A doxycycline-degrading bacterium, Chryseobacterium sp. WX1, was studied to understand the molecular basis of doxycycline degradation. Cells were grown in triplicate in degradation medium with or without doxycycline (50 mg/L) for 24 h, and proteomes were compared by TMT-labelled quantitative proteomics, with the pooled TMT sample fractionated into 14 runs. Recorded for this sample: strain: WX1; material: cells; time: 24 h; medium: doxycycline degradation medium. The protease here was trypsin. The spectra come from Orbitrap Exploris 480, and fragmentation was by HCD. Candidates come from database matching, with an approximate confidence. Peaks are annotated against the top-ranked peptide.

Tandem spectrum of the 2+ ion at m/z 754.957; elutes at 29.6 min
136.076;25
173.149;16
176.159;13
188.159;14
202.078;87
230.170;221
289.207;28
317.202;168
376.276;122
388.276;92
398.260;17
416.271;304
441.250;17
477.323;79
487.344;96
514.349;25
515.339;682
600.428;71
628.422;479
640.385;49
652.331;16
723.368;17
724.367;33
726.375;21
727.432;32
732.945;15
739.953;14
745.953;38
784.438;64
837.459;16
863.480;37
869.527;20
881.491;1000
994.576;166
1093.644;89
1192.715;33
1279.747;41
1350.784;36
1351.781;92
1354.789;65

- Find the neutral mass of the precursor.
  With 1.00728 as the proton mass, (m/z − 1.00728) × 2 = 1507.899 Da.

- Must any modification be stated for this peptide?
  Yes. Modification entry: a TMT 6/10/11-plex tag on the N-terminus and a TMT 6/10/11-plex tag on K10.

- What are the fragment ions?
  Y immonium at 136.076, intact tag at 230.170, a1 at 289.207, b1 at 317.202, y1 at 376.276, a2 at 388.276, b2-H2O at 398.260, b2 at 416.271, y6(2+) at 441.250, y2 at 477.323, a3 at 487.344, b3 at 515.339, a4 at 600.428, b4 at 628.422, y3 at 640.385, parent-H2O(2+) at 745.953, y5 at 784.438, y6-H2O at 863.480, b7 at 869.527, y6 at 881.491, y7 at 994.576, y8 at 1093.644, y9 at 1192.715

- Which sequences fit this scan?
  (+229.16)-SVVIPGSYTK(+229.16) 99%

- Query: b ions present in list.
  b1, b2, b3, b4 and b7.